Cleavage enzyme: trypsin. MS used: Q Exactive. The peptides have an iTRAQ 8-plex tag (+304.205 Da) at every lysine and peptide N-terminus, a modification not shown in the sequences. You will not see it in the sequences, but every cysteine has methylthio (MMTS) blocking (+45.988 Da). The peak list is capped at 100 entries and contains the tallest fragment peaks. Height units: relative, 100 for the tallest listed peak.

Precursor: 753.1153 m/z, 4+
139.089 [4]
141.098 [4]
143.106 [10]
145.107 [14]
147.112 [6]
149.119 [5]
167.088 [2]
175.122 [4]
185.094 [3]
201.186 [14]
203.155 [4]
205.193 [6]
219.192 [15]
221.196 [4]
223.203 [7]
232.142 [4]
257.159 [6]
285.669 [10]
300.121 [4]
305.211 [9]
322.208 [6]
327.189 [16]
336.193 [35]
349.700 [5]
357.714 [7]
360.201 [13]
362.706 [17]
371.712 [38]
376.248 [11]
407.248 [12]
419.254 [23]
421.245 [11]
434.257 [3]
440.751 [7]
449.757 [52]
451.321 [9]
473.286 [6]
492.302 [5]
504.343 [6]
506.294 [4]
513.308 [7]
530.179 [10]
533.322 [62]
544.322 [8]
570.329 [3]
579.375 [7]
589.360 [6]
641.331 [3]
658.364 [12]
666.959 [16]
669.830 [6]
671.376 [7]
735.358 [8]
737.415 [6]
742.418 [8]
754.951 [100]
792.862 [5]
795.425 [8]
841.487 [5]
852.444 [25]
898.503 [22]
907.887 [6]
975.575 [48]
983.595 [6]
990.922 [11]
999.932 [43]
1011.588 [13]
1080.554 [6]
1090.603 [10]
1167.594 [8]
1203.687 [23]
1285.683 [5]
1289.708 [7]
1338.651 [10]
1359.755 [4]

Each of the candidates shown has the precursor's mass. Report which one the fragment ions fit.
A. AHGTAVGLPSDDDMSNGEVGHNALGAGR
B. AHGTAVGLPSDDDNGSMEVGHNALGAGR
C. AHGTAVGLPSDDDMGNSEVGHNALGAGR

AHGTAVGLPSDDDMGNSEVGHNALGAGR, labeled C.

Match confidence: 0.99
Peak assignments: y1 +R = 175.122 | y2 +G = 232.142 | y4 +GA = 360.201 | y5 +L = 473.286 | y6 +A = 544.322 | y7 +N = 658.364 | y8 +H = 795.425 | y9 +G = 852.444 | y11 +EV = 1080.554 | y12 +S = 1167.594 | y13^2 +N = 641.331 | y14 +G = 1338.651 | y14^2 = 669.830 | y15^2 +M = 735.358 | y16^2 +D = 792.862 | y18^2 +DD = 907.887 | y20^2 +PS = 999.932 | y20^3 = 666.959 | b1 +A = 376.248 | b2 +H = 513.308 | b2^2 = 257.159 | b3 +G = 570.329 | b3^2 = 285.669 | b4 +T = 671.376 | b4^2 = 336.193 | b5 +A = 742.418 | b5^2 = 371.712 | b6 +V = 841.487 | b6^2 = 421.245 | b7 +G = 898.503 | b7^2 = 449.757 | b8 +L = 1011.588 | b8^2 = 506.294 | y20-18^2 = 990.922 | b4-18^2 = 327.189 | b5-18^2 = 362.706 | b7-18^2 = 440.751 | a8 = 983.595 | int. PS = 185.094 | int. PSD = 300.121 | tag ion = 305.211